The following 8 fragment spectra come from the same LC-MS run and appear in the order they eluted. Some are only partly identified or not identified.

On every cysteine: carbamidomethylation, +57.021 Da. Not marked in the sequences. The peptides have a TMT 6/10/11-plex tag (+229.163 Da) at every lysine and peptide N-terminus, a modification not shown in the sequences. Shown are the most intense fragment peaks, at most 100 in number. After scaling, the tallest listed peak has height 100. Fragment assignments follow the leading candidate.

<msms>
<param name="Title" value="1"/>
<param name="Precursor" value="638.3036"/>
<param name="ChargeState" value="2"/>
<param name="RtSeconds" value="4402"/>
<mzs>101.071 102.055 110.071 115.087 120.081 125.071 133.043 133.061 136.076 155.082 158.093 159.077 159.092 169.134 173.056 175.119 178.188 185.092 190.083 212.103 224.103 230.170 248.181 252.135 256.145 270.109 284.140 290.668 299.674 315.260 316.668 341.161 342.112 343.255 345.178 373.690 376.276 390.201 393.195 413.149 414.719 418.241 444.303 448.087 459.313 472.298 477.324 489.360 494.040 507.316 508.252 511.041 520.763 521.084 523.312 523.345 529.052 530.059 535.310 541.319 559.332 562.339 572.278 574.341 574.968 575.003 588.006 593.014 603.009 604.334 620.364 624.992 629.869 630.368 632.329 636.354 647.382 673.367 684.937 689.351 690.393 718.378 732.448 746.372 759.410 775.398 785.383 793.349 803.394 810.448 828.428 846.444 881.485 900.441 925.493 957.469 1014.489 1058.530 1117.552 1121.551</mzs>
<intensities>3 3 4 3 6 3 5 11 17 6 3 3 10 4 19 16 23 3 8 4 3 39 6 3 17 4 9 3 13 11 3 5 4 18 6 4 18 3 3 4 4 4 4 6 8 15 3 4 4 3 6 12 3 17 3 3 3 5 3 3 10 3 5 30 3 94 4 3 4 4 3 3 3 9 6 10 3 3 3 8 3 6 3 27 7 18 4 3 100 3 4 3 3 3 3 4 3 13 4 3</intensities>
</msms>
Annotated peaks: 133.061 = y1, 190.083 = y2, 343.255 = b1, 472.298 = b2, 632.329 = b3, 689.351 = b4, 746.372 = b5, 803.394 = b6, 900.441 = b7, 173.056 = y2-NH3, 785.383 = b6-H2O, 315.260 = a1, 444.303 = a2, 604.334 = a3, 718.378 = a5, 775.398 = a6, 212.103 = internal-GGP, 341.161 = internal-GPW, 102.055 = E immonium, 133.043 = C(cam) immonium, 159.092 = W immonium, 230.170 = whole tag
Match: LECGGGPWGN
Match confidence: secure
Explained intensity: 38%; Precursor neutral mass: 1274.593 Da; Termini: one end was not made by the enzyme

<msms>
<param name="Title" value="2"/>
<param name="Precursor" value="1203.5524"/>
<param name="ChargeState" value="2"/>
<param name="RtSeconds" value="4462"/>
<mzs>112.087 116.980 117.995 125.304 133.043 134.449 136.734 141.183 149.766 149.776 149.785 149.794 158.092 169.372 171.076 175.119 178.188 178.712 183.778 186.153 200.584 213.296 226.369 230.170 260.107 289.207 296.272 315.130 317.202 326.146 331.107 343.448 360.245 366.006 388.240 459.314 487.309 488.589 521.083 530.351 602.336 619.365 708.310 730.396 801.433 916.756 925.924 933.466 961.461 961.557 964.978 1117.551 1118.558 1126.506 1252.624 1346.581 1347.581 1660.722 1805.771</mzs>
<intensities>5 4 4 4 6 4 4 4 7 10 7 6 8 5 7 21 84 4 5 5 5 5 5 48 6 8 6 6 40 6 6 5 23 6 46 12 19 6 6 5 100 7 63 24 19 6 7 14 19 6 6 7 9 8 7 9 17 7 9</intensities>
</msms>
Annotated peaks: 175.119 = y1, 708.310 = y6, 1126.506 = y10, 1346.581 = y12, 317.202 = b1, 388.240 = b2, 487.309 = b3, 602.336 = b4, 730.396 = b5, 801.433 = b6, 961.461 = b7, 1117.551 = b9, 158.092 = y1-NH3, 289.207 = a1, 360.245 = a2, 459.314 = a3, 933.466 = a7, 260.107 = internal-CV, 315.130 = internal-DQA, 112.087 = R-NH3 immonium, 133.043 = C(cam) immonium, 230.170 = whole tag, 1118.558 = b9 isotope
Match: SAVDQACVGYVFGDSTCGQR
Match confidence: secure
Explained intensity: 64%; Precursor neutral mass: 2405.090 Da; Termini: one end was not made by the enzyme

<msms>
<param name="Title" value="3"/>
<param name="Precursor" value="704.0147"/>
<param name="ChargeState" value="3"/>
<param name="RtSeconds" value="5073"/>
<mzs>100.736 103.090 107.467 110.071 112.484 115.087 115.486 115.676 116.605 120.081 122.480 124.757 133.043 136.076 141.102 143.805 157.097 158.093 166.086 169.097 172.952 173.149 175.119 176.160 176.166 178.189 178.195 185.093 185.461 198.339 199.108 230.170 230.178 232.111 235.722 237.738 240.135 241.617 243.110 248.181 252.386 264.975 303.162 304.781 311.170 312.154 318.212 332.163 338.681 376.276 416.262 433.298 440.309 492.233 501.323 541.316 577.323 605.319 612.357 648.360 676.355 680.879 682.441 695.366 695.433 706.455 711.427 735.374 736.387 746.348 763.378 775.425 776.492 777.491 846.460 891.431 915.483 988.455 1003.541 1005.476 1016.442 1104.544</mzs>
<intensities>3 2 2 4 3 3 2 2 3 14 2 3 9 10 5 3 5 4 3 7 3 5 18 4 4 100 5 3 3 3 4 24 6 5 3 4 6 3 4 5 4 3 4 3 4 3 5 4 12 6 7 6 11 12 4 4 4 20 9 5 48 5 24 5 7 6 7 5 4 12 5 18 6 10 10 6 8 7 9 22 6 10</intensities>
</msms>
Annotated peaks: 175.119 = y1, 416.262 = y3, 763.378 = y5, 891.431 = y6, 1005.476 = y7, 1104.544 = y8, 492.233 = b2, 605.319 = b3, 676.355 = b4, 775.425 = b5, 846.460 = b6, 158.093 = y1-NH3, 746.348 = y5-NH3, 988.455 = y7-NH3, 541.316 = b3-CH4SO, 612.357 = b4-CH4SO, 711.427 = b5-CH4SO, 577.323 = a3, 648.360 = a4, 332.163 = internal-M(ox)LA, 133.043 = C(cam) immonium, 230.170 = whole tag
Match: DM(ox)LAVACVNQW(diox)EQLR
Match confidence: probable
Explained intensity: 40%; Precursor neutral mass: 2109.022 Da

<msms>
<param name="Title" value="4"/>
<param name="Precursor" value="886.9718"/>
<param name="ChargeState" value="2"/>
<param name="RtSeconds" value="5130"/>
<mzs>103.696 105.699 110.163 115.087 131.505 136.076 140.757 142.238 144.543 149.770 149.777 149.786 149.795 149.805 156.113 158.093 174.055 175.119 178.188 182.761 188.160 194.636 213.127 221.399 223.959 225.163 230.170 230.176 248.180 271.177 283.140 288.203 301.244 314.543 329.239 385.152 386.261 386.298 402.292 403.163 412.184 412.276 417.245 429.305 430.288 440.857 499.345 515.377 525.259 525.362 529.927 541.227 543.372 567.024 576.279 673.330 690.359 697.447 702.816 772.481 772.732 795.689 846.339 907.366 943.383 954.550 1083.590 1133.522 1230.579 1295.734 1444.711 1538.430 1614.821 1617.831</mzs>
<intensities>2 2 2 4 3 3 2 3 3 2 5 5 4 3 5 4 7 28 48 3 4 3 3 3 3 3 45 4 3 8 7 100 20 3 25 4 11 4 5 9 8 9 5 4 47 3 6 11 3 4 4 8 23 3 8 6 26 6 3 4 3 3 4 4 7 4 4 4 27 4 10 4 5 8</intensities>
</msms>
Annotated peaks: 175.119 = y1, 288.203 = y2, 690.359 = y5, 1133.522 = y9, 1230.579 = y10, 1444.711 = y12, 329.239 = b1, 430.288 = b2, 543.372 = b3, 697.447 = b5, 954.550 = b7, 1083.590 = b8, 158.093 = y1-NH3, 271.177 = y2-NH3, 576.279 = y4-NH3, 673.330 = y5-NH3, 412.276 = b2-H2O, 525.362 = b3-H2O, 301.244 = a1, 402.292 = a2, 515.377 = a3, 283.140 = internal-PGQ, 403.163 = internal-PW(kyn)D, 412.184 = internal-PGQE, 541.227 = internal-PGQEE, 230.170 = whole tag
Match: VTLPGQEEPW(kyn)DIR
Match confidence: probable
Explained intensity: 66%; Precursor neutral mass: 1771.929 Da

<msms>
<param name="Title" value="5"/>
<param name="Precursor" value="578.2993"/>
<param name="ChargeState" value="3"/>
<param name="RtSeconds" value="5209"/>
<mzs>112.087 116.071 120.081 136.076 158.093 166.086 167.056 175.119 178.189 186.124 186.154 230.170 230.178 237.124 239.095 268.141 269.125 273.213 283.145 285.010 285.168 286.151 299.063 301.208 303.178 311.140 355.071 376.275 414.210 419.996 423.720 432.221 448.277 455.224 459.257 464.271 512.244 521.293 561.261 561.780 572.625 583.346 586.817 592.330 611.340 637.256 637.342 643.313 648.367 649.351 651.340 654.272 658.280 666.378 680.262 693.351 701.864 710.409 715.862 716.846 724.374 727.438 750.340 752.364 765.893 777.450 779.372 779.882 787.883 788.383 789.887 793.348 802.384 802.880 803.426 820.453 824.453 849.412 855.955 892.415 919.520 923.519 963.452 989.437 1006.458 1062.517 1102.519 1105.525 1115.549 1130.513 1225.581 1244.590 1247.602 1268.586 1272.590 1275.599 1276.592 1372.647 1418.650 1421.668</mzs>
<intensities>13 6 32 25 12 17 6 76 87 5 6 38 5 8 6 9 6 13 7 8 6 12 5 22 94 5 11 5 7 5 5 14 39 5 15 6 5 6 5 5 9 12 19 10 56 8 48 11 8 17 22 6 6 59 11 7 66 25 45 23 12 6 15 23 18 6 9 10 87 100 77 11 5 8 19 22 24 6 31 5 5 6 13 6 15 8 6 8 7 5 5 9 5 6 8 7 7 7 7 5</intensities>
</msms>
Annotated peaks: 175.119 = y1, 303.178 = y2, 432.221 = y3, 455.224 = y7++, 512.244 = y8++, 561.780 = y9++, 643.313 = y10++, 716.846 = y11++, 301.208 = b1, 448.277 = b2, 611.340 = b3, 710.409 = b4, 824.453 = b5, 923.519 = b6, 158.093 = y1-NH3, 285.168 = y2-H2O, 286.151 = y2-NH3, 414.210 = y3-H2O, 680.262 = y5-NH3, 793.348 = y6-NH3, 892.415 = y7-NH3, 1006.458 = y8-NH3, 1105.525 = y9-NH3, 1268.586 = y10-NH3, 273.213 = a1, 583.346 = a3, 572.625 = p-NH3+++, 112.087 = R-NH3 immonium, 120.081 = F immonium, 136.076 = Y immonium, 230.170 = whole tag
Match: AFYVNVLNEEQR and a sodium ion in place of a proton (+21.982 Da), position not fixed by the fragments
Match confidence: probable
Precursor neutral mass: 1731.876 Da

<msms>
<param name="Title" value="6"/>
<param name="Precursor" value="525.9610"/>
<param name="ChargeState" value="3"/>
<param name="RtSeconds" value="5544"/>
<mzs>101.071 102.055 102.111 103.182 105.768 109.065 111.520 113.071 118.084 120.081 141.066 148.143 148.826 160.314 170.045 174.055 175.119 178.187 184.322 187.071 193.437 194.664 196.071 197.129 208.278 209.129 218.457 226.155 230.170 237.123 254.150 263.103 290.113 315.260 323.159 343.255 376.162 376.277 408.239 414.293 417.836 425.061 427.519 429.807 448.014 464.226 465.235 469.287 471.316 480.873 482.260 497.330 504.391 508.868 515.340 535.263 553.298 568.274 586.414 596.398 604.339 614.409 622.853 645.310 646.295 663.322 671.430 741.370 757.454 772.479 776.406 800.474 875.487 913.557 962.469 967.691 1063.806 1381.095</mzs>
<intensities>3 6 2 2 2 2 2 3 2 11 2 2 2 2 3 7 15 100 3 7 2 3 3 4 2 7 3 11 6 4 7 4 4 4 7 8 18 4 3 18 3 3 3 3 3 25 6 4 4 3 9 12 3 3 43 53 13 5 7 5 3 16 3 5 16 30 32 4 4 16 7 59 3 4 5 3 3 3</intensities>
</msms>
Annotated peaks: 175.119 = y1, 464.226 = y3, 535.263 = y4, 663.322 = y5, 776.406 = y6, 962.469 = y8, 343.255 = b1, 414.293 = b2, 515.340 = b3, 614.409 = b4, 671.430 = b5, 800.474 = b6, 913.557 = b7, 376.162 = y2-NH3, 646.295 = y5-NH3, 497.330 = b3-H2O, 596.398 = b4-H2O, 315.260 = a1, 586.414 = a4, 772.479 = a6, 187.071 = internal-GE, 290.113 = internal-AW(diox), 101.071 = Q immonium, 102.055 = E immonium, 230.170 = whole tag
Match: LATVGELQAAW(diox)R
Match confidence: probable
Explained intensity: 58%; Precursor neutral mass: 1574.861 Da

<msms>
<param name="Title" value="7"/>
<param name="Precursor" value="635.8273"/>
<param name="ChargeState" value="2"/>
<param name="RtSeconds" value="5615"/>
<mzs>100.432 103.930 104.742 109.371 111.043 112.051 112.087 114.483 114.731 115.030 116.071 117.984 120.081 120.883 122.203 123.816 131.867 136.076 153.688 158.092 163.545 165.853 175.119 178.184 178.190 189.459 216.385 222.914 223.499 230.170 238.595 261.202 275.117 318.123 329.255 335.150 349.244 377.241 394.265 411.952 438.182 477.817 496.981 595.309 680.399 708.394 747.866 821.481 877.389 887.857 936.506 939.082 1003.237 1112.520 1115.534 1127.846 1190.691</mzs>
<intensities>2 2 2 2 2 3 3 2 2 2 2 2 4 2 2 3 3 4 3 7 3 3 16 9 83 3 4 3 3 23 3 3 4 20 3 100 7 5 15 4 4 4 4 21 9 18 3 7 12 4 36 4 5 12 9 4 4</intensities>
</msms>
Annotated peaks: 175.119 = y1, 335.150 = y2, 377.241 = b1, 595.309 = b2, 708.394 = b3, 821.481 = b4, 936.506 = b5, 158.092 = y1-NH3, 318.123 = y2-NH3, 877.389 = y6-NH3, 349.244 = a1, 680.399 = a3, 112.087 = R-NH3 immonium, 120.081 = F immonium, 230.170 = whole tag
Match: FW(diox)LIDCR
Match confidence: probable
Explained intensity: 55%; Precursor neutral mass: 1269.640 Da

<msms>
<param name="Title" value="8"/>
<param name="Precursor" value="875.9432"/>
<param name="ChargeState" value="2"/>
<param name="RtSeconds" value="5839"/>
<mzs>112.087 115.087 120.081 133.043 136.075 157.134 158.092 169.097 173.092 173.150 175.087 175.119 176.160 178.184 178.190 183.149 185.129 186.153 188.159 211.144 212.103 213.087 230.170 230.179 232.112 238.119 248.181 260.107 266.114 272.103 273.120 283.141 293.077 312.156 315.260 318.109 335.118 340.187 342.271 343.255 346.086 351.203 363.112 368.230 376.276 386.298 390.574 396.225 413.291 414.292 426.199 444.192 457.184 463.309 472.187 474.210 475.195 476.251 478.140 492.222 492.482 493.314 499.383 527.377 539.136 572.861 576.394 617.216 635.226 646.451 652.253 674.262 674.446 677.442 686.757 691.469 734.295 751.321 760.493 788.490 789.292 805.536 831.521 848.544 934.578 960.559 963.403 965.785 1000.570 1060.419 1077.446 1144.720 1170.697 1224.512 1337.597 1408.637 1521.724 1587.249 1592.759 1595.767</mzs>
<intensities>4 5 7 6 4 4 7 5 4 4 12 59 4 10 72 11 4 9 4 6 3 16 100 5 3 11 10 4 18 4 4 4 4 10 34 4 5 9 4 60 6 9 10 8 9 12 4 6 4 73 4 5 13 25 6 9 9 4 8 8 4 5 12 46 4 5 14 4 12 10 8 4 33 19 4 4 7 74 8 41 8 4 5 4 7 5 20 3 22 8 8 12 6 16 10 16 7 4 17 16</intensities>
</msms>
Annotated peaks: 175.119 = y1, 492.222 = y3, 652.253 = y4, 751.321 = y5, 963.403 = y7, 1077.446 = y8, 1224.512 = y9, 1337.597 = y10, 1408.637 = y11, 343.255 = b1, 414.292 = b2, 527.377 = b3, 674.446 = b4, 788.490 = b5, 1000.570 = b7, 158.092 = y1-NH3, 273.120 = y2-NH3, 474.210 = y3-H2O, 475.195 = y3-NH3, 635.226 = y4-NH3, 734.295 = y5-NH3, 1060.419 = y8-NH3, 315.260 = a1, 386.298 = a2, 499.383 = a3, 646.451 = a4, 760.493 = a5, 157.134 = internal-AL-CO, 185.129 = internal-AL, 212.103 = internal-NP, 213.087 = internal-PD, 232.112 = internal-VC-CO, 260.107 = internal-VC, 312.156 = internal-PDV, 318.109 = internal-W(ox)D, 335.118 = internal-CW(ox)-CO, 363.112 = internal-CW(ox), 426.199 = internal-NPDV, 472.187 = internal-PDVC, 478.140 = internal-CW(ox)D, 674.262 = internal-PDVCW(ox), 789.292 = internal-PDVCW(ox)D, 112.087 = R-NH3 immonium, 120.081 = F immonium, 133.043 = C(cam) immonium, 230.170 = whole tag
Match: LALFNPDVCW(ox)DR
Match confidence: favoured
Precursor neutral mass: 1749.872 Da

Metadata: The origin of the sample is Homo sapiens. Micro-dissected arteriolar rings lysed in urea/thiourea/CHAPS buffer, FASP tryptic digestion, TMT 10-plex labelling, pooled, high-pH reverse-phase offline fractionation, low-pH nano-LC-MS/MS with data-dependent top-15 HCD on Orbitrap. enzyme=trypsin. Fragmentation was carried out by HCD, with Q Exactive as the instrument.